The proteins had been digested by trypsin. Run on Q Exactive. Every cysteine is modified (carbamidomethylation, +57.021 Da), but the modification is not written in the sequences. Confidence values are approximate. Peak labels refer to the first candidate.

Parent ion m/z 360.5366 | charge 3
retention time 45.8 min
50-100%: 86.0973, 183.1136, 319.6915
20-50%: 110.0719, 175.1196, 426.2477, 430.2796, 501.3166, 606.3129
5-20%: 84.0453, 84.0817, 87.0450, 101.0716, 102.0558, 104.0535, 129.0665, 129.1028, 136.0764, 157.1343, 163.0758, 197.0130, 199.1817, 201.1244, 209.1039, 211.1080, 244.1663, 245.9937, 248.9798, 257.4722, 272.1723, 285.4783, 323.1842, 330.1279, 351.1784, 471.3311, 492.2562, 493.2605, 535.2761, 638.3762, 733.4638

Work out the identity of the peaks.
175.12 y(1) +R | 430.28 y(4) +AIA | 501.32 y(5) +A | 638.38 y(6) +H | 319.69 y(6)++ | 426.25 y(9)++ +GGV | 211.11 b(2)-H2O | 102.06 a(1) | 201.12 a(2) | 209.10 internal HA | 351.18 internal GGVH | 84.05 imm E-H2O | 86.10 imm L/I | 110.07 imm H

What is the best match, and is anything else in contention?
EVGGVHAAIAR - firm, 99%

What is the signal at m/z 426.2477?
m/z 426.2477 is y(9)++: the last 9 residues (GGVHAAIAR), charge 2+.